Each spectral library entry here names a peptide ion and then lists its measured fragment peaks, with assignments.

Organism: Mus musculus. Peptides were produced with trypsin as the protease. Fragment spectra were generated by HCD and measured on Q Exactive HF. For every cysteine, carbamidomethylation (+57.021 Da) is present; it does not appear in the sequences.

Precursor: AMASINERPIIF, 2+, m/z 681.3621
(120.08 38) immonium F / (127.09 78) /
(129.07 6) / (129.10 54) /
(130.07 5) / (130.09 14) /
(132.08 12) / (136.08 17) /
(141.10 15) / (147.11 33) /
(159.08 12) / (159.09 97) /
(166.09 13) y1 / (169.10 9) /
(173.13 17) / (175.09 75) a2 /
(175.12 24) / (183.15 30) /
(186.12 27) / (187.09 25) /
(201.12 11) / (203.08 63) b2 /
(211.14 23) / (214.12 8) /
(222.16 9) / (226.12 22) /
(227.06 6) / (244.13 15) /
(261.15 42) / (279.17 10) y2 /
(280.17 12) / (283.10 8) /
(288.20 8) / (298.17 10) /
(343.14 16) b4-18 / (351.20 11) /
(359.13 12) / (369.21 22) /
(392.19 15) / (424.16 17) /
(441.18 10) / (442.17 78) /
(463.23 13) / (470.16 87) /
(510.24 9) / (521.28 13) /
(550.26 32) / (555.27 6) /
(582.27 21) / (583.26 15) /
(615.29 11) / (671.83 17) /
(743.38 13) / (760.40 77) /
(761.40 100) / (873.46 11) /
(874.49 18) / (888.49 38) y7 /
(951.47 9) / (1001.59 16) y8 /
(1055.56 12) / (1083.54 14) /
(1088.60 33) y9 / (1159.64 39) y10
Est. probability: 0.99

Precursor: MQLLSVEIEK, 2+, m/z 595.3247
(120.08 82) / (129.10 54) y1-18 /
(130.09 25) y1-17 / (136.08 79) /
(143.12 15) / (147.11 40) y1 /
(149.07 73) / (159.09 12) /
(173.13 19) / (175.12 73) /
(183.15 6) / (185.09 6) /
(185.16 12) / (187.11 15) /
(197.13 15) / (199.11 42) /
(199.18 24) / (201.12 21) /
(207.11 10) / (213.09 7) /
(215.14 13) / (227.10 19) /
(227.17 12) / (229.12 14) /
(233.16 13) / (243.08 31) b2-17 /
(243.13 15) / (258.14 15) y2-18 /
(260.11 100) b2 / (272.17 13) /
(276.15 15) y2 / (286.15 21) /
(304.16 42) / (304.98 6) /
(316.15 26) internal SVE / (342.13 51) /
(342.20 11) internal VEI / (358.16 9) /
(373.19 19) b3 / (389.24 16) y3 /
(394.17 12) / (427.22 13) /
(429.23 21) internal LSVE / (444.16 6) /
(455.21 10) / (508.22 28) /
(518.28 17) y4 / (542.32 12) /
(586.73 6) / (617.35 10) y5 /
(621.30 18) / (704.38 44) y6 /
(734.38 15) / (799.43 13) /
(815.32 35) / (816.31 10) /
(817.46 41) y7 / (830.46 5) /
(887.30 14) / (930.55 53) y8 /
(962.48 11) / (1041.58 7) y9-17 /
(1058.60 6) y9 / (1091.54 6)
Est. probability: 0.99